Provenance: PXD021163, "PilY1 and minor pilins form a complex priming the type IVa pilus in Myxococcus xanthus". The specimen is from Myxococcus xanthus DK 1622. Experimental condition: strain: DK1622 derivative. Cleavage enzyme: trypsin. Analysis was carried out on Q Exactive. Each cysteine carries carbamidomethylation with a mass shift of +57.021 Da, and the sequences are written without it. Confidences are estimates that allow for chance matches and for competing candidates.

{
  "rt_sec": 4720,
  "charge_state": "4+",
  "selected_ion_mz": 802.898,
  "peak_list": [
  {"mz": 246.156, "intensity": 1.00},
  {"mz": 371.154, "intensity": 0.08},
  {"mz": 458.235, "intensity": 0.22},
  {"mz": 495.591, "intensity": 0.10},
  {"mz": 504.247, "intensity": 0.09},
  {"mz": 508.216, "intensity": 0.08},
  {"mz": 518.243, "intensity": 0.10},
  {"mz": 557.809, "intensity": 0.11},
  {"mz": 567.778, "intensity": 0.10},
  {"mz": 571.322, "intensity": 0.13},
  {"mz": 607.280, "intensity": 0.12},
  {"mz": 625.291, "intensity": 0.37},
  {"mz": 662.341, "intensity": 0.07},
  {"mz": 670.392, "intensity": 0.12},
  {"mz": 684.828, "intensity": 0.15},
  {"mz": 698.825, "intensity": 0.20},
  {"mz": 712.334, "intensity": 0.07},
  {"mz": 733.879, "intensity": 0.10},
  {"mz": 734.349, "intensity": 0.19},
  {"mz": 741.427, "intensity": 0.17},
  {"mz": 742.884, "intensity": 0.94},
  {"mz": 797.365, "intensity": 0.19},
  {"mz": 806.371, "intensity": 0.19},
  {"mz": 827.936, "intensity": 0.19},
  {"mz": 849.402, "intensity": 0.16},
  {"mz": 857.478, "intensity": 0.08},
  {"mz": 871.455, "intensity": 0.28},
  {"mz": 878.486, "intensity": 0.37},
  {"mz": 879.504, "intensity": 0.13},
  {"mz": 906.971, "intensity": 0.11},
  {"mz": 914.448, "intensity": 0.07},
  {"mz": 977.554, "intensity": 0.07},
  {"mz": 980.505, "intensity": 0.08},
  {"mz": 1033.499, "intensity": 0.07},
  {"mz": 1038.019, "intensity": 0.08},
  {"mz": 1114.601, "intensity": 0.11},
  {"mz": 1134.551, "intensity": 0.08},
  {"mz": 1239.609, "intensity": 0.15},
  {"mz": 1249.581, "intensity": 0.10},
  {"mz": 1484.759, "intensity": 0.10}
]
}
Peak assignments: {"y2": 246.156, "y4": 458.235, "y5": 571.322, "y6": 670.392, "y7": 741.427, "y8": 878.486, "y9": 977.554, "y10²⁺": 557.809, "y14": 1484.759, "y14²⁺": 742.884, "y14³⁺": 495.591, "y16²⁺": 827.936, "y17²⁺": 871.455, "y18²⁺": 906.971, "y19²⁺": 980.505, "y20²⁺": 1038.019, "b7": 712.334, "b8": 849.402, "b9²⁺": 518.243, "b10": 1134.551, "b10²⁺": 567.778, "b11": 1249.581, "b11²⁺": 625.291, "b12²⁺": 698.825, "b13²⁺": 734.349, "b15²⁺": 806.371, "y14-H2O²⁺": 733.879, "b15-H2O²⁺": 797.365, "int PTGD": 371.154, "int PTGDH": 508.216, "int PTGDHV": 607.280}
Potential peptides:
1) LAADGFHHWVDFASGLPTGDHVHAVLPDAR: near certain, 99%
Modifications: none
Chemical formula: C146H210N42O41
Theoretical neutral mass: 3207.5639 Da
Bonds covered: 18 of 29
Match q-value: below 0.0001
Source protein: Methyltransferase (MXAN_2293, Q1DA09)
Protein positions: 68-97
Protein's organism: Myxococcus xanthus